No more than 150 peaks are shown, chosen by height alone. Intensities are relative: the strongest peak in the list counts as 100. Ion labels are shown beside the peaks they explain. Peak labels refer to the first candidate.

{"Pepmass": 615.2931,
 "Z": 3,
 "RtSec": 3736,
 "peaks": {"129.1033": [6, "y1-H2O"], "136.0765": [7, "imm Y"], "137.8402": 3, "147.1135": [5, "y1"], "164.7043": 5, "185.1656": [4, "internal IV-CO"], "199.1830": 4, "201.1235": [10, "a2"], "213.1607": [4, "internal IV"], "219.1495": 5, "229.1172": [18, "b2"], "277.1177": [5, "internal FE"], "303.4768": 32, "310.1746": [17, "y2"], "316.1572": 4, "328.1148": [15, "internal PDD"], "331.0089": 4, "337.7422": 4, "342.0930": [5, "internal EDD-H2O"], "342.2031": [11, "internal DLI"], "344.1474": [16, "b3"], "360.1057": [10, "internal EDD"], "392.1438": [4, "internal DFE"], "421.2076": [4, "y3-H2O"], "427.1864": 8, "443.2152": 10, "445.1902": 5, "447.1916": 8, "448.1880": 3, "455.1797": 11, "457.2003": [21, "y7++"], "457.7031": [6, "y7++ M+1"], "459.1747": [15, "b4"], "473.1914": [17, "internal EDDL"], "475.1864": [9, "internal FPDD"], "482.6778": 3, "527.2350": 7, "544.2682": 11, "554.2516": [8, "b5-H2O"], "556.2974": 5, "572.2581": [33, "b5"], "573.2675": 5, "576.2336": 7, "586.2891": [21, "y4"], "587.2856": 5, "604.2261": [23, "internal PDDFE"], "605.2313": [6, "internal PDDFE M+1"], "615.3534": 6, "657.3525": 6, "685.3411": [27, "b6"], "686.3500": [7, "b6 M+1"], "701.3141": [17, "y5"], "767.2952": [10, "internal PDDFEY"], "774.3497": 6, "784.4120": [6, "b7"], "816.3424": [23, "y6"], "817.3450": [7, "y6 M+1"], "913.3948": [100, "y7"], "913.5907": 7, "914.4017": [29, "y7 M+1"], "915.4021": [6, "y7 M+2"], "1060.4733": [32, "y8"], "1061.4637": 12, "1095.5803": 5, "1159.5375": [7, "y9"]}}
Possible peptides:
  VEDDLIVFPDDFEYK (prob. 0.99)
Elemental formula: C86H122N16O29
Mass error: +0.6 ppm
Share of listed intensity explained: 75%
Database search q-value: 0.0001
Protein: Proteasomal ubiquitin receptor ADRM1 homolog (Rpn13, Q7K2G1)
Taxon: Drosophila melanogaster

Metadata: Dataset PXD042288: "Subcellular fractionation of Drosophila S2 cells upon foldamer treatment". The sample originates from Drosophila melanogaster. Sample details: material: cultured cells; medium: Schneider's Drosophila medium; time: 48 h. The peptides come from proteins digested with trypsin. The spectra come from Q Exactive HF, and fragmentation was by HCD.